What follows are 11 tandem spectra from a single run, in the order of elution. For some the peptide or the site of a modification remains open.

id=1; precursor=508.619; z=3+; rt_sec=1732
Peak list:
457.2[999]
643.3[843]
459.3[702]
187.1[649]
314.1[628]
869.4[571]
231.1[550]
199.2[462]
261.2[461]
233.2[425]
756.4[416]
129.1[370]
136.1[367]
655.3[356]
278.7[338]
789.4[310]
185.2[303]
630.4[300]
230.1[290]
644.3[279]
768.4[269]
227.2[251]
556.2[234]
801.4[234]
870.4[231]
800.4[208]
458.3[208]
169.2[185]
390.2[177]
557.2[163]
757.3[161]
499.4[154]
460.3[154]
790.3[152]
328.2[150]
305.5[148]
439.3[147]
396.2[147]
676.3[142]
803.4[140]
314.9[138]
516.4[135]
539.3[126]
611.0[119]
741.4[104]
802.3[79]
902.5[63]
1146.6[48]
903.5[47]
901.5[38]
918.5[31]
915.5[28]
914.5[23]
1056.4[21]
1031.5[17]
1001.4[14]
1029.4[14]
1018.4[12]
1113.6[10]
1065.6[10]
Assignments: y1-H2O (129.1), b2 (230.1), b5(2+) (278.7), b6(2+) or b3-NH3 (328.2), y5-H2O (439.3), y5 (457.2), y5 iso1 (458.3), b4 (459.3), b4 iso1 (460.3), b5 (556.2), y7 (643.3), y7 iso1 (644.3), b6 (655.3), y8 (756.4), y8 iso1 (757.3), b7 (768.4), y9 (869.4), y9 iso1 (870.4), y11 (1065.6), b11-H2O (1146.6)
Possible identities: {"TKN(deam)NPVLIGEPGVGK": "possible, 55%", "TKNN(deam)PVLIGEPGVGK": "unlikely, 35%"}

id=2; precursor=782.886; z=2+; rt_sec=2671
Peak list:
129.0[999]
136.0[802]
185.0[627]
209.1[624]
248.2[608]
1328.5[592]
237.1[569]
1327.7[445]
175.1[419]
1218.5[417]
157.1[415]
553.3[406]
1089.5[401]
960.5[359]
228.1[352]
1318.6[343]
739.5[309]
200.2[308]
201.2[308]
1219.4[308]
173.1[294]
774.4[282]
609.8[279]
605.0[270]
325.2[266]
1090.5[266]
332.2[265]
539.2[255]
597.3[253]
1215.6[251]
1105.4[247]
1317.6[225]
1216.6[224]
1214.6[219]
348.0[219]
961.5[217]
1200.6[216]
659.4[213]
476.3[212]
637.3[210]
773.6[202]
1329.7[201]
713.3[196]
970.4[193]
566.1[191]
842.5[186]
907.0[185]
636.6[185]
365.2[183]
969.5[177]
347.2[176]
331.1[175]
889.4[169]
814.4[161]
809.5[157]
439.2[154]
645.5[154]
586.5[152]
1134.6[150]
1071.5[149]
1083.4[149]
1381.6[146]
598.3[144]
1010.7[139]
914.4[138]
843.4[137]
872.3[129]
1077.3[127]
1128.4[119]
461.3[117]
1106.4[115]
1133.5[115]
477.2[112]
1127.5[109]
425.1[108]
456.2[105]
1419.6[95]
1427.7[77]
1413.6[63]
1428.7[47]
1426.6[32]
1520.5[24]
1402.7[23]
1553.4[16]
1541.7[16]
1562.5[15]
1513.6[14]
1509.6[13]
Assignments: imm(Y) (136.0), a2 (157.1), b2 (185.0), y2 (248.2), y3 (347.2), b3 (348.0), b4 (476.3), b9(2+) (553.3), y5 (597.3), b11(2+) (659.4), y12(2+) (739.5), y8 (960.5), y8 iso1 (961.5), y9-H2O (1071.5), y9 (1089.5), y9 iso1 (1090.5), b9 (1105.4), b9 iso1 (1106.4), y10-NH3 or b10-H2O (1200.6), b10 (1218.5), b10 iso1 (1219.4), b11 (1317.6), b12-H2O (1427.7)
Possible identities: {"SPYQEFTDHLVKT": "confident, 99%"}

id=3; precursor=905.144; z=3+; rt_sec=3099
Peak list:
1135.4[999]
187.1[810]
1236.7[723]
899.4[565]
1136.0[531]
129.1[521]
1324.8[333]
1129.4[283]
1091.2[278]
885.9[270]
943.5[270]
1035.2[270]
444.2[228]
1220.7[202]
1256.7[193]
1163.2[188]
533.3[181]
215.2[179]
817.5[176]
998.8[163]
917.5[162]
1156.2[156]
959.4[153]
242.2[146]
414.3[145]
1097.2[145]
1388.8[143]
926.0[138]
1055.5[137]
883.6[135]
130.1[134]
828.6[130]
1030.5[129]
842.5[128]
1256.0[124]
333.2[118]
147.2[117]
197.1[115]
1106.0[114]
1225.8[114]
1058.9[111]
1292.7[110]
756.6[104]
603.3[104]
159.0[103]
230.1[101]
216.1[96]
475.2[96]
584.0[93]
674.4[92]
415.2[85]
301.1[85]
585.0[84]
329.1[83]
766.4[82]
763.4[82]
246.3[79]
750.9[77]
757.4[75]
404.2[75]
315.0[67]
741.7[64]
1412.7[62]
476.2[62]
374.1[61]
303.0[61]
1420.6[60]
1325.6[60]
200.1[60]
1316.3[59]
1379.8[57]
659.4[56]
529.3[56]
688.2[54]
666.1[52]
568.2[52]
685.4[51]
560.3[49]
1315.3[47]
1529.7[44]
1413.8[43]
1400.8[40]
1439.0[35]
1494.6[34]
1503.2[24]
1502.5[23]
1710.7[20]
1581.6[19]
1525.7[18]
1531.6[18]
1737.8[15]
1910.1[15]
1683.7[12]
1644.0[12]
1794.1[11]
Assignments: y1-H2O (129.1), y1 (147.2), b2 (242.2), y2 (246.3), a3 (301.1), y3-H2O (315.0), b3 (329.1), y3 (333.2), y7(2+) (374.1), b4 (444.2), y5 (533.3), y14-H2O(2+) (763.4), b15(2+) (842.5), b16(2+) (885.9), precursor-H2O(3+) (899.4), y9 (943.5), y10 (1030.5), b20(2+) (1091.2), y21(2+) (1135.4), b23-H2O(2+) (1225.8), y23(2+) (1236.7), y13-NH3 (1379.8), b14-NH3 (1529.7), b15 (1683.7)
Possible identities: {"KISN(deam)GEGVERVFQTHSPVVDSISVK": "confident, 98%"}

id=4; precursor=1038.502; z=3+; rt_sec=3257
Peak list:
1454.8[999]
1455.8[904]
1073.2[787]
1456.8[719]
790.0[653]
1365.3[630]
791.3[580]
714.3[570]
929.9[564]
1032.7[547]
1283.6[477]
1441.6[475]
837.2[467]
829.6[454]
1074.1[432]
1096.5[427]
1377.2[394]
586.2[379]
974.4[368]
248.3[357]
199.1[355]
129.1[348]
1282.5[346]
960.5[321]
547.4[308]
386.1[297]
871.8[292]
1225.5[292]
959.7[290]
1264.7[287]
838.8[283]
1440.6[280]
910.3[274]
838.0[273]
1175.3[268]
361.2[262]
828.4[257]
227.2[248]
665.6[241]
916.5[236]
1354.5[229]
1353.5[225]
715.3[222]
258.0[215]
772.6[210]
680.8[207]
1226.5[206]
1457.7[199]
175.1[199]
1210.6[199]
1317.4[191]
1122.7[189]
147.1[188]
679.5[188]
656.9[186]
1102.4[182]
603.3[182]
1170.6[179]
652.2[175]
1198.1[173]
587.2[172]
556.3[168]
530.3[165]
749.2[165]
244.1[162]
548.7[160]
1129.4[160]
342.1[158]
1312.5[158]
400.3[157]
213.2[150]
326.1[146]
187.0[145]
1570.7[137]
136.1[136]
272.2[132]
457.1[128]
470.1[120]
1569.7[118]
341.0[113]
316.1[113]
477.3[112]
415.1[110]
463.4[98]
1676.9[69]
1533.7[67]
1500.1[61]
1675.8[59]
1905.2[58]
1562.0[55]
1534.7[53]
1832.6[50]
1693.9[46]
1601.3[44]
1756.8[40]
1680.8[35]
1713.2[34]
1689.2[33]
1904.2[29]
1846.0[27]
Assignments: y1-H2O (129.1), imm(Y) (136.1), y1 (147.1), y2 (248.3), b2 (258.0), y3 (361.2), b4 (400.3), b5 (457.1), y5-NH3 (530.3), y5 (547.4), y10(2+) (548.7), b11(2+) (556.3), b6 (586.2), b6 iso1 (587.2), b13(2+) (679.5), b7 (714.3), b7 iso1 (715.3), b14(2+) (772.6), b15(2+) (837.2), y8 (910.3), y10 (1096.5), b21(2+) (1102.4), b12 (1210.6), y11 (1225.5), y11 iso1 (1226.5), y12 (1282.5), b24(2+) (1283.6), y13 (1353.5), y13 iso1 (1354.5), y14 (1440.6), y15 (1569.7), y15 iso1 (1570.7)
Possible identities: {"TRAAGEKPENGVFWESAGEGEYTVADITK via the M+1 peak": "probable, 95%"}

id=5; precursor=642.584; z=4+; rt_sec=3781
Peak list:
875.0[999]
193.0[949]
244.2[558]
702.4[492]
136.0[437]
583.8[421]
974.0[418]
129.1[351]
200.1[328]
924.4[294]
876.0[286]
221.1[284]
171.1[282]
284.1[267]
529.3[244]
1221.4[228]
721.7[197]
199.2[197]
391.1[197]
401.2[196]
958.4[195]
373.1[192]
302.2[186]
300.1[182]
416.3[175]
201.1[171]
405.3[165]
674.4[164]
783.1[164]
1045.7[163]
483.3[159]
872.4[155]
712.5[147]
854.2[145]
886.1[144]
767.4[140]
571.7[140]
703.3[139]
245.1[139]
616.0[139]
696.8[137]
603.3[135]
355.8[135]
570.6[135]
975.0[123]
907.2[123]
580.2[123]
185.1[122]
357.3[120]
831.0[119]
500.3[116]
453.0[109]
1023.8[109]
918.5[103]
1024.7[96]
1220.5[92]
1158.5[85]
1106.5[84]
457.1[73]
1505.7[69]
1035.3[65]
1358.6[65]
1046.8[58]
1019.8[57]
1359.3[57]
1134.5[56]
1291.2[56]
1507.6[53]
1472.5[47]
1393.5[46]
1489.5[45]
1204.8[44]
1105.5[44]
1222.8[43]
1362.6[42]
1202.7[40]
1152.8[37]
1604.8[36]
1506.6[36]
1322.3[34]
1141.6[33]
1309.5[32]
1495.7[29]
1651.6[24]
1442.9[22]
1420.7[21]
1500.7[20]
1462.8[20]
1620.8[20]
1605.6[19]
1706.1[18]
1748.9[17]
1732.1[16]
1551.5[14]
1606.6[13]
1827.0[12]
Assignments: y1-H2O (129.1), imm(Y) (136.0), a2 (193.0), b2 (221.1), y2 (244.2), y3 (357.3), b4-H2O (391.1), y5 (529.3), y16(3+) (583.8), b6-H2O (603.3), b7-H2O (702.4), b7-H2O iso1 (703.3), b15(2+) (767.4), y16(2+) (875.0), y17(2+) (924.4), y18(2+) (974.0), y19(2+) (1023.8), y9 (1035.3), b21(2+) (1106.5), y10 (1134.5), y11 (1221.4), y12 (1358.6), y13 (1495.7), y15 (1651.6), y16 (1748.9)
Possible identities: {"GYTSLVVVPVGHHSVEDFN(deam)ATLPK": "probable, 90%"}

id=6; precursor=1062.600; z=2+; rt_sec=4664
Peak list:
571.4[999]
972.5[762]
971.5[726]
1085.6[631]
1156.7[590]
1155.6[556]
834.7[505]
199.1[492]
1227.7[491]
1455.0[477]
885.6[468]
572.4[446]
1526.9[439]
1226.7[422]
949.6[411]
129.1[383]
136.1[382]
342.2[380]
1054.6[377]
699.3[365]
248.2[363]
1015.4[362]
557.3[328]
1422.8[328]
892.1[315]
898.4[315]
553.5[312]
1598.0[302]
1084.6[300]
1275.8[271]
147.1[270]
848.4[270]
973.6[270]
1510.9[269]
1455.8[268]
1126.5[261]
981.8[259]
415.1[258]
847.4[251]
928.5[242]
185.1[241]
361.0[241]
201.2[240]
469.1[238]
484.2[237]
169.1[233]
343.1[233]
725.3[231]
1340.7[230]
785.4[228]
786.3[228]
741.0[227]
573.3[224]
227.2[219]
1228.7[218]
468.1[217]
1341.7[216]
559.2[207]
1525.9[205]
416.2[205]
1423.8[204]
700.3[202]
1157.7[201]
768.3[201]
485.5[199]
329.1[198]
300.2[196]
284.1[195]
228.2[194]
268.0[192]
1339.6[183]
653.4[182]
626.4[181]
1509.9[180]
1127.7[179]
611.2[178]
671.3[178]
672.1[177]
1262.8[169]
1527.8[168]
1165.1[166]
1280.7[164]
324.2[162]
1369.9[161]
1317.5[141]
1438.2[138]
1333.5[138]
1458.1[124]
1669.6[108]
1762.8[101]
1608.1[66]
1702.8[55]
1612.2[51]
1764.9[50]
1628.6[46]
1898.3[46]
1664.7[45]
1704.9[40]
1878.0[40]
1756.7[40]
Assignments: y1-H2O (129.1), y1 (147.1), a2 (199.1), b2 (227.2), y2 (248.2), b3-H2O (324.2), b3 (342.2), y5 (571.4), y5 iso1 (572.4), b7-NH3 (653.4), y6 (699.3), y6 iso1 (700.3), b8-NH3 (768.3), b8 (785.4), y17(2+) (834.7), y18(2+) (892.1), b9 (898.4), y19(2+) (949.6), y9 (971.5), precursor-NH3(2+) (1054.6), y10 (1084.6), y11 (1155.6), y12 (1226.7), y14 (1455.0), y14 iso1 (1455.8), y15 (1525.9), y18-H2O (1764.9)
Possible identities: {"LLDN(deam)AAADLAAISGQKPLITK": "probable, 85%", "LLDNAAADLAAISGQ(deam)KPLITK": "unlikely, 5%"}

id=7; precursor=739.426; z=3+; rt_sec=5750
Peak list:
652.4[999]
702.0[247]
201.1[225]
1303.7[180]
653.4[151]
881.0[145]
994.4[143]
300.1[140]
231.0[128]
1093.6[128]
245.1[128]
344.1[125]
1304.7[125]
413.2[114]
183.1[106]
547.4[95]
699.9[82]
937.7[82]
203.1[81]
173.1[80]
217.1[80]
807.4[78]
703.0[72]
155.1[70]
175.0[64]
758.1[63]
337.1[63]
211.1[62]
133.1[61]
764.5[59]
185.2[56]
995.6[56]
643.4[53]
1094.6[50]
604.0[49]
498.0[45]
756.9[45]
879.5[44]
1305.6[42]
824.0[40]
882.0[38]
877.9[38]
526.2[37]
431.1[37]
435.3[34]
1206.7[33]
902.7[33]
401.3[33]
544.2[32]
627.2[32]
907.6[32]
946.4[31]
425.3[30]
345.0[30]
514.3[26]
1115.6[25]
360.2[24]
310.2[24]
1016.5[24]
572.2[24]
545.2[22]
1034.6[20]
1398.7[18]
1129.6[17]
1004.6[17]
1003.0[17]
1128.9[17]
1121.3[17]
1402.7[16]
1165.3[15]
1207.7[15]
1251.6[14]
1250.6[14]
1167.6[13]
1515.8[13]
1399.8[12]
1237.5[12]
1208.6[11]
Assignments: y1 (175.0), y3(2+) or b3(2+) (201.1), y3 (401.3), y4 (514.3), y9(2+) (547.4), y10(2+) (604.0), y5 (627.2), y11(2+) (652.4), y12(2+) (702.0), y6 (764.5), y14(2+) (824.0), y7 (879.5), y8 (994.4), y8 iso1 (995.6), y9 (1093.6), y9 iso1 (1094.6), y10 (1206.7), y10 iso1 (1207.7), y11 (1303.7), y11 iso1 (1304.7), y12 (1402.7), y13 (1515.8)
Possible identities: {"NREAVMIVPIVDDHLILIR": "confident, 99%"}

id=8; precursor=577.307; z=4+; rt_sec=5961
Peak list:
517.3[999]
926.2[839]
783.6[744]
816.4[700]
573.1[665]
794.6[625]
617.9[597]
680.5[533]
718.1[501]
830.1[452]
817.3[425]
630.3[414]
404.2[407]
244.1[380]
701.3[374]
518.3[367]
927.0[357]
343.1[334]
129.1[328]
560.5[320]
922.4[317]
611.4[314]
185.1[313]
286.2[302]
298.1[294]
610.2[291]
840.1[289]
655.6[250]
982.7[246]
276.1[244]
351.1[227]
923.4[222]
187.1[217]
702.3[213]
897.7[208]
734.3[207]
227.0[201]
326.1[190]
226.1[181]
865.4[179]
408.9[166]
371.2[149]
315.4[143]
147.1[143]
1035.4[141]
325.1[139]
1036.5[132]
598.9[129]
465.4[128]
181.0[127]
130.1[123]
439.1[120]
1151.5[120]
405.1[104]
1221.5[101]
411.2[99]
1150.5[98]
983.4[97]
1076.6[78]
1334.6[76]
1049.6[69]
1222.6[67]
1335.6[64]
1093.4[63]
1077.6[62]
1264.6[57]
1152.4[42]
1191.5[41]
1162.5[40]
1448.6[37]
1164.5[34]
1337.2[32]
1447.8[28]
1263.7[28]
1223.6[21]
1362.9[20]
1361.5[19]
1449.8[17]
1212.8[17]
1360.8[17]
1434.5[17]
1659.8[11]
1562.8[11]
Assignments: y1-H2O (129.1), y1 (147.1), b2-H2O (226.1), b2-NH3 (227.0), b2 (244.1), y2 (276.1), b3-H2O (325.1), b3-NH3 (326.1), b3 (343.1), y6(2+) (351.1), b7(2+) (371.2), y3 (404.2), y3 iso1 (405.1), y7(2+) (408.9), b4-NH3 (439.1), y8(2+) (465.4), y4 (517.3), y4 iso1 (518.3), y14(3+) (560.5), precursor-H2O(4+) (573.1), y15(3+) (598.9), b6-H2O (610.2), y16(3+) (617.9), y5 (630.3), y17(3+) (655.6), b12-H2O(2+) (680.5), y6 (701.3), y6 iso1 (702.3), y12(2+) (718.1), y13(2+) (783.6), b14-H2O(2+) (794.6), y7 (816.4), y7 iso1 (817.3), y14(2+) (840.1), y15(2+) (897.7), y16(2+) (926.2), y17(2+) (982.7), y9 (1076.6), y9 iso1 (1077.6), y10 (1191.5)
Possible identities: {"QDVLGDLMSRN(deam)FIDAIIKEK": "probable, 95%"}

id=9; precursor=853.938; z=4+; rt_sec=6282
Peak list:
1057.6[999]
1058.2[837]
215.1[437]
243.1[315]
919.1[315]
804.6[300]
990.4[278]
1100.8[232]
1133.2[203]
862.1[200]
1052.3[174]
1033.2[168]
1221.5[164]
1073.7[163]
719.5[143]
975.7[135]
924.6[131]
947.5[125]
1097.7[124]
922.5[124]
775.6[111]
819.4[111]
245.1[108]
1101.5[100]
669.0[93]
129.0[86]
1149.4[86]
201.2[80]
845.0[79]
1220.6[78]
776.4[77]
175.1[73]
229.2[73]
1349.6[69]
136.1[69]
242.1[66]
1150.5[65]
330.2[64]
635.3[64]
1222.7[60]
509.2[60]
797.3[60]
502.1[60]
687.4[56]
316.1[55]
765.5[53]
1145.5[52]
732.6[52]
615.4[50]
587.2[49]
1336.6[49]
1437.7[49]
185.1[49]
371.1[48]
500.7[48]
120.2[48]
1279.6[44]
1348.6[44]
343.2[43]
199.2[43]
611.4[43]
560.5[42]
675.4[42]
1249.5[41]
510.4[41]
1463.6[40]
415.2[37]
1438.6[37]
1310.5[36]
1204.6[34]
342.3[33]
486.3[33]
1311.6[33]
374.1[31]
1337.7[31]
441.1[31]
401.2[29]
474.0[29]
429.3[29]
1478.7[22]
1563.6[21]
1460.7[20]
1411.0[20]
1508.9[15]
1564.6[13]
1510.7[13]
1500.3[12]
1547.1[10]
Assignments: imm(F) (120.2), imm(Y) (136.1), y1 (175.1), y3(2+) (201.2), a2 (215.1), b2 (243.1), b3 (330.2), y3 (401.2), y12(2+) (669.0), y13(2+) (719.5), y6 (775.6), y15(2+) (804.6), y16(2+) (862.1), y17(2+) (919.1), y8 (947.5), y18(2+) (975.7), y27(3+) (990.4), y19(2+) (1033.2), y29(3+) or y9-H2O (1057.6), y20(2+) (1097.7), y30(3+) (1100.8), y21(2+) (1133.2), y10-H2O (1204.6), y11 (1279.6), y12 (1336.6), y12 iso1 (1337.7), b12 (1348.6), y13 (1437.7), y13 iso1 (1438.6), b13 (1463.6)
Possible identities: {"LESN(deam)YLRGTIAEDLNDGLTGGFKGDNFLLIR": "likely, 75%", "LESNYLR(cit)GTIAEDLNDGLTGGFKGDNFLLIR": "unlikely, 10%"}

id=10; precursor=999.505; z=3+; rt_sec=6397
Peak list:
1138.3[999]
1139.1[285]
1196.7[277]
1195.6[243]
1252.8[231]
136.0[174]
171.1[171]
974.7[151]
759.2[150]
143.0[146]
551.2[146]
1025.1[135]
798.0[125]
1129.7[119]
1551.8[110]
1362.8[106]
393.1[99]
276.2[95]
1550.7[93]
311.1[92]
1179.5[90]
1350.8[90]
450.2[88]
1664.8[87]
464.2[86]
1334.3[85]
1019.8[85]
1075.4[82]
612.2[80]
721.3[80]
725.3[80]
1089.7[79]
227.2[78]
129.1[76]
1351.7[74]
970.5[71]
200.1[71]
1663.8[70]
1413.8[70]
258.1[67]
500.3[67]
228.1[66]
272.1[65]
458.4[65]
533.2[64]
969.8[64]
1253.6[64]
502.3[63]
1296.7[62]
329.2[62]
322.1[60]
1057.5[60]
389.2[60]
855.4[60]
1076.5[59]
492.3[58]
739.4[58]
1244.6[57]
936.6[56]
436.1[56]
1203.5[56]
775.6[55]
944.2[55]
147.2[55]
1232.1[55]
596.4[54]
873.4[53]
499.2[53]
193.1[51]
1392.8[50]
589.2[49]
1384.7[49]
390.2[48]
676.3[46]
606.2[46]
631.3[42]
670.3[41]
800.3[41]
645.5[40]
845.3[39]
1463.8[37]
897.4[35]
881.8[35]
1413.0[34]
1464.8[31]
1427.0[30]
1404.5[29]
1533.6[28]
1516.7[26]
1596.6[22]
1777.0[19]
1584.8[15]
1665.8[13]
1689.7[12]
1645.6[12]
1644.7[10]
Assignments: y1-H2O (129.1), imm(Y) (136.0), a2 (143.0), y1 (147.2), b2 (171.1), y2-H2O (258.1), b3 (272.1), y2 (276.2), b4-H2O (311.1), b4 (329.2), y3 (389.2), a5 (464.2), b5 (492.3), y4 (502.3), b6-NH3 (589.2), b6 (606.2), y5 (631.3), b7 (721.3), y20(3+) or y6 (759.2), b8-H2O (800.3), y7-H2O (855.4), y7 (873.4), y17(2+) (974.7), y18(2+) (1025.1), y9-H2O (1057.5), y9 (1075.4), y9 iso1 (1076.5), y19(2+) (1089.7), y20(2+) (1138.3), y21(2+) (1195.6), y10 (1203.5), y22(2+) (1252.8), y23(2+) (1334.3), y11 (1350.8), y11 iso1 (1351.7), y24(2+) (1362.8), y12 (1463.8), y12 iso1 (1464.8), y13 (1550.7), y13 iso1 (1551.8), b16 (1645.6), y14 (1663.8), y14 iso1 (1664.8), y15 (1777.0)
Possible identities: {"AVTGYNDPETGNIISLFQAMNKELIEK via the M+1 peak": "probable, 85%"}

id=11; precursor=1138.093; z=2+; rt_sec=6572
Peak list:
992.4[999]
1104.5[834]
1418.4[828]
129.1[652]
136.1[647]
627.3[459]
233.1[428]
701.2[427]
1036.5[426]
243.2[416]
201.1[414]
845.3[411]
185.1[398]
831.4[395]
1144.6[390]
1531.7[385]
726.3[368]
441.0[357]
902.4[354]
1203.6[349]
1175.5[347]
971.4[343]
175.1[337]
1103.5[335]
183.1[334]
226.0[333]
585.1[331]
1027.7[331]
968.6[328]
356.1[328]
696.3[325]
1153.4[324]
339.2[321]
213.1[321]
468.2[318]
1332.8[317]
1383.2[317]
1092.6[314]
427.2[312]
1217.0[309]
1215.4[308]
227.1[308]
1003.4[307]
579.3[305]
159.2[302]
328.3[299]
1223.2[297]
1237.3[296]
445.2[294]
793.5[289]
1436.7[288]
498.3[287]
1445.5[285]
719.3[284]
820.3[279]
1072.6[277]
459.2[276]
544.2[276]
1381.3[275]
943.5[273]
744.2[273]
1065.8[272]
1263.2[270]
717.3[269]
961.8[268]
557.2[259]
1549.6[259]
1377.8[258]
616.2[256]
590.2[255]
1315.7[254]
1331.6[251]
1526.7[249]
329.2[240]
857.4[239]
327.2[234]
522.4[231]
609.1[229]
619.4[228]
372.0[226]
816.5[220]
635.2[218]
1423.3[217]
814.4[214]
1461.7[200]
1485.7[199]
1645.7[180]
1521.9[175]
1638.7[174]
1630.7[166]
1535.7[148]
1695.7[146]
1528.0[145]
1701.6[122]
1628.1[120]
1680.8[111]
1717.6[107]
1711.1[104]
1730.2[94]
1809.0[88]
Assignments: y1-H2O (129.1), a2 (159.2), y4-NH3 (459.2), y5 (590.2), b6-H2O (627.3), b7-H2O (726.3), b7 (744.2), y7-NH3 (814.4), y7 (831.4), b8 (857.4), y8 (902.4), y9 (1003.4), b10 (1072.6), y10 (1104.5), y11 (1203.6), y12 (1331.6), y14 (1531.7), y15 (1630.7)
Possible identities: {"VSLEESVLSQVTTAIQNAQ(deam)EK": "likely, 65%", "VSLEESVLSQVTTAIQN(deam)AQEK": "unlikely, 30%"}

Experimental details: Proteins were subjected to digestion with trypsin. Note that the data were acquired on Orbitrap Fusion with HCD fragmentation. Fragment m/z values are accurate only to about 0.5.